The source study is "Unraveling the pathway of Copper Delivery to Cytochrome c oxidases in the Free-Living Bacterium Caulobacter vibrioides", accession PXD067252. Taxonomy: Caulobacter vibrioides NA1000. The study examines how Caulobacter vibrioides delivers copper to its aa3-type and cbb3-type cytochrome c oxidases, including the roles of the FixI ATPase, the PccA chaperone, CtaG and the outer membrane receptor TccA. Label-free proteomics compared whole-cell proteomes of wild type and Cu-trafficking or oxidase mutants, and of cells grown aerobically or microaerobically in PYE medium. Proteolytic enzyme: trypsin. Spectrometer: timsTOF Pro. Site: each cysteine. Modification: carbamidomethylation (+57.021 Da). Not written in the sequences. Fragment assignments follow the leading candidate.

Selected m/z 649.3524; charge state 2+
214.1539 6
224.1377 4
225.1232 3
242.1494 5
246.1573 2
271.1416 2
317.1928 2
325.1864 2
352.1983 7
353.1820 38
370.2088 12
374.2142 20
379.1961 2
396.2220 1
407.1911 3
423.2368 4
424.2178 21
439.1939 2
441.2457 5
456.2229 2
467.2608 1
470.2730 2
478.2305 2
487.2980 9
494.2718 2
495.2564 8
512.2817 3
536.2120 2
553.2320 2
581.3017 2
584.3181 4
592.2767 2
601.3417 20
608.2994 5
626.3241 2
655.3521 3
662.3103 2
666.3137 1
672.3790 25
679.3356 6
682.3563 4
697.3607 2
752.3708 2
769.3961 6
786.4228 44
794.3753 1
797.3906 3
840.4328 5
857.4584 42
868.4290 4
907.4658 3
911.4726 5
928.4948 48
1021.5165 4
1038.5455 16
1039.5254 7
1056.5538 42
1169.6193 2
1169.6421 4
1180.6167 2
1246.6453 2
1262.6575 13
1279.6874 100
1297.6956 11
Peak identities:
a2: 214.1539
b2-18: 224.1377
b2-17: 225.1232
b2: 242.1494
y2: 246.1573
int. QAA: 271.1416
y3: 317.1928
b3-18: 352.1983
b3-17: 353.1820
b3: 370.2088
y4: 374.2142
b4-18: 423.2368
b4-17: 424.2178
b4: 441.2457
y5-17: 470.2730
y5: 487.2980
b5-18: 494.2718
b5-17: 495.2564
b5: 512.2817
y6-17: 584.3181
y6: 601.3417
b6: 626.3241
y7-17: 655.3521
y7: 672.3790
b7: 697.3607
y8-17: 769.3961
y8: 786.4228
b8-17: 794.3753
y9-17: 840.4328
y9: 857.4584
b9-17: 907.4658
y10-17: 911.4726
y10: 928.4948
y11-17: 1039.5254
y11: 1056.5538
y12: 1169.6421
prec: 1297.6956
Ranking:
  QLQAANANIGAAR: 99%
Theoretical neutral mass: 1296.6898 Da | Mass error: +0.3 ppm | Bonds covered: 11 of 12 | Order not shown by the fragments: A12-R13